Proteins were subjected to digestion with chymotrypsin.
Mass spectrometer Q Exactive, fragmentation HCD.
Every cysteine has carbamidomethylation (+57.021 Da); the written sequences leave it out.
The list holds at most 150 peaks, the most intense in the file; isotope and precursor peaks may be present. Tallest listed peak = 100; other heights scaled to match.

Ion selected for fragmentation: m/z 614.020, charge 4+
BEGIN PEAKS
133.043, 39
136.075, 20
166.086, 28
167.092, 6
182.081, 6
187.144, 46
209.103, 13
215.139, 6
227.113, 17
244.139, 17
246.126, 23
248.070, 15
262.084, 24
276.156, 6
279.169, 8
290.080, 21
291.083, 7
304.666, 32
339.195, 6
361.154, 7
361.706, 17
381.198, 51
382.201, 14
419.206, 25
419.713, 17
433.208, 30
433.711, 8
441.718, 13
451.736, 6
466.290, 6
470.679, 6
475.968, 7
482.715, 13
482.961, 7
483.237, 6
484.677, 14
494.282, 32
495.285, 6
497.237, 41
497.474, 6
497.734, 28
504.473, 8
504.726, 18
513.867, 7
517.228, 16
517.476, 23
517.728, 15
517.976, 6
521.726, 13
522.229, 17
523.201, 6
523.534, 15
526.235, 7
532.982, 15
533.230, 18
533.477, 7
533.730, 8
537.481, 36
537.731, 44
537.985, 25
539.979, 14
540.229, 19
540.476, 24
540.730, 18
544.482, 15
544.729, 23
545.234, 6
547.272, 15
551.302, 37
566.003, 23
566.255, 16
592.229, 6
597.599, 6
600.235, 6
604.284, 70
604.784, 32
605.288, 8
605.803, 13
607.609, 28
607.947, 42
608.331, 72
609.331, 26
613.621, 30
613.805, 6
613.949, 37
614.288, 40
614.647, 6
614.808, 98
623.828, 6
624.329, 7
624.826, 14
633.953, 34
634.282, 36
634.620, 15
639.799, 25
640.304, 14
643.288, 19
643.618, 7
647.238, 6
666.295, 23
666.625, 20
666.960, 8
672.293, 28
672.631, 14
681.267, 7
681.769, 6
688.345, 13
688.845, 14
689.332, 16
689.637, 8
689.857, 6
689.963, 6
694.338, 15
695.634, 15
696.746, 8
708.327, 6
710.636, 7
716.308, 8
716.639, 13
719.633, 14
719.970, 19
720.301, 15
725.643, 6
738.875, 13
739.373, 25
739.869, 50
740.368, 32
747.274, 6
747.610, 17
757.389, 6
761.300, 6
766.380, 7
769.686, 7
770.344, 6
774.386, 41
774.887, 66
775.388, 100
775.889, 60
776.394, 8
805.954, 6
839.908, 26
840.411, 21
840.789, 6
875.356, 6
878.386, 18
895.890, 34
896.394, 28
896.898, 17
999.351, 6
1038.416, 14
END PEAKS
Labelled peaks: y1 at 166.086; y2 at 279.169; y4 at 526.235; y8 at 878.386; y9 at 1038.416; y12++ at 681.267; b2 at 244.139; b3 at 381.198; b4 at 494.282; b5 at 551.302; b5++ at 276.156; b6 at 608.331; b6++ at 304.666; b8++ at 433.208; b9++ at 497.237; b11++ at 604.284; b12++ at 639.799; b13++ at 708.327; b17++ at 895.890; b17+++ at 597.599; b18+++ at 643.288; b19+++ at 672.293; b20+++ at 725.643; b2-NH3 at 227.113; b7-NH3 at 688.345; a4 at 466.290; int SCI at 361.154; immonium C(cam) at 133.043; b3 iso1 at 382.201; b8++ iso1 at 433.711; b4 iso1 at 495.285; b9++ iso1 at 497.734; b11++ iso1 at 604.784; b11++ iso2 at 605.288; b6 iso1 at 609.331; b12++ iso1 at 640.304; b18+++ iso1 at 643.618; b19+++ iso1 at 672.631; y12++ iso1 at 681.769; b17++ iso1 at 896.394; b17++ iso2 at 896.898
Rank 1: SRHLGGPCQVDAHCSAGHSCIF
Assignment confidence: high
Formula: C100H153N35O32S3
Calculated monoisotopic mass: 2452.0583 Da
Matched intensity: 31%
Cleavages seen: 17 of 21